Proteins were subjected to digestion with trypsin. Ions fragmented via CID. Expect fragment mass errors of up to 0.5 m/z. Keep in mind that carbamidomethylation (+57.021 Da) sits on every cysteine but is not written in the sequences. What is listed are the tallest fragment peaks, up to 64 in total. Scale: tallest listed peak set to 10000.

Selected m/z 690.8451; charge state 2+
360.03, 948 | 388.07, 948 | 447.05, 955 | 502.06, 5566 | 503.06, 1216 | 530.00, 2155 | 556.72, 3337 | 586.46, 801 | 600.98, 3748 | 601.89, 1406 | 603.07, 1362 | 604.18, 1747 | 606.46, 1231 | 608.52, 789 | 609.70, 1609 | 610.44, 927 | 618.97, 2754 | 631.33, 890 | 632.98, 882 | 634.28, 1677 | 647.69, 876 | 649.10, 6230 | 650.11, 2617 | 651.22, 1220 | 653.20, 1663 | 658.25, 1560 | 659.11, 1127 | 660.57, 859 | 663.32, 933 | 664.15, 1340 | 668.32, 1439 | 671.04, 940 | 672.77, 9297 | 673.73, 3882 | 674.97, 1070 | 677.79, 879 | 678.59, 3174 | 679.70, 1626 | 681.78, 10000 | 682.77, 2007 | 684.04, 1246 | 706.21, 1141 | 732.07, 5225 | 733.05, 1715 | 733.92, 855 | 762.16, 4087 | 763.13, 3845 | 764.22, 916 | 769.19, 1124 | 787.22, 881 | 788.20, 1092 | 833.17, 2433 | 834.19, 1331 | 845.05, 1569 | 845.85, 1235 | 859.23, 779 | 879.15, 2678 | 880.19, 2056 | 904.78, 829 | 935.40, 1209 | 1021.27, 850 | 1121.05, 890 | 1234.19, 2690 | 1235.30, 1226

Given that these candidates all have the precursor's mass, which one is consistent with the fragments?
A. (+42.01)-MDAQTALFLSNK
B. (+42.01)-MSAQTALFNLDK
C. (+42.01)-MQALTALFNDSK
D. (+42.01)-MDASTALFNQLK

Best fit: D

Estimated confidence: 0.99
Annotation:
360.03 b3
388.07 y3
447.05 b4
502.06 y4
503.06 y4 M+1
530.00 b5-H2O
600.98 b6-H2O
601.89 b6-H2O M+1
604.18 y11²⁺
618.97 b6
649.10 y5
650.11 y5 M+1
681.78 precursor-H2O²⁺
732.07 b7
733.05 b7 M+1
762.16 y6
833.17 y7
834.19 y7 M+1
879.15 b8
1021.27 y9